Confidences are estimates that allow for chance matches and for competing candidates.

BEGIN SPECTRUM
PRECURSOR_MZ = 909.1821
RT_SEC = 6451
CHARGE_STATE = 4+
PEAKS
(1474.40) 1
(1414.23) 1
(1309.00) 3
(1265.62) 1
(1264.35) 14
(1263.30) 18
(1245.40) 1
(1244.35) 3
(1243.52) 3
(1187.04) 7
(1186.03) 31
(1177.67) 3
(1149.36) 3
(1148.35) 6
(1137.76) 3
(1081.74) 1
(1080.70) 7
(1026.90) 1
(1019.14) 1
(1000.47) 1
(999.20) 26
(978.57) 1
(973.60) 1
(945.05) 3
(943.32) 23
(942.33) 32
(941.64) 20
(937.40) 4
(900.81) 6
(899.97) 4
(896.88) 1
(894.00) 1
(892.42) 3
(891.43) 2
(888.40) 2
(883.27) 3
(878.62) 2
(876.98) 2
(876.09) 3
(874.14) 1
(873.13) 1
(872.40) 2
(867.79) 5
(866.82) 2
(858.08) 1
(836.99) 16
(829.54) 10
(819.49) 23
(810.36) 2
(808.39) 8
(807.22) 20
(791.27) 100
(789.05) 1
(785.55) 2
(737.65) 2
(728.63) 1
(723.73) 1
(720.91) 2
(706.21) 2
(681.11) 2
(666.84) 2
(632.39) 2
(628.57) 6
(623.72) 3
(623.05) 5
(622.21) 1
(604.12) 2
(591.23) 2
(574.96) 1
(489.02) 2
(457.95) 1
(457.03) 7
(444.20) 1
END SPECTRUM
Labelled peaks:
- y4, 489.02
- y15(2+), 836.99
- y17(2+) +PL, 942.33
- y18(2+) +N, 999.20
- y21(2+) +PNY, 1186.03
- y21(3+), 791.27
- y22(2+) +D, 1243.52
- y22(3+), 829.54
- y23(3+) +E, 872.40
- b3 +(tmt)-TIF, 591.23
- b4 +D, 706.21
- b5 +T, 807.22
- b8 +PDE, 1148.35
- b9 +D, 1263.30
- b12(2+) +PNY, 819.49
- b5 13C, 808.39
- b8 13C, 1149.36
- b9 13C, 1264.35
Possible sequences:
#1 (tmt)-TIFDTPDEDPNYNPLPEERPGGFAWGEGQR, probability 90%
Modified residues: a TMT 6/10/11-plex tag on the N-terminus
Mass error: -0.5 ppm
Explained intensity: 65%
Bond coverage: 10 of 29
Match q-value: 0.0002
Organism: Mus musculus
Order taken from the database: T1-F3, P6-D7, P10-Y12, P14-L15, P16-G26, E27-R30

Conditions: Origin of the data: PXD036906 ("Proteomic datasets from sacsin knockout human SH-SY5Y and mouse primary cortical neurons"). Sample species: Mus musculus. The protease here was trypsin. The experiment used CID for fragmentation. Fragment masses are of low resolution, good to about 0.5 m/z.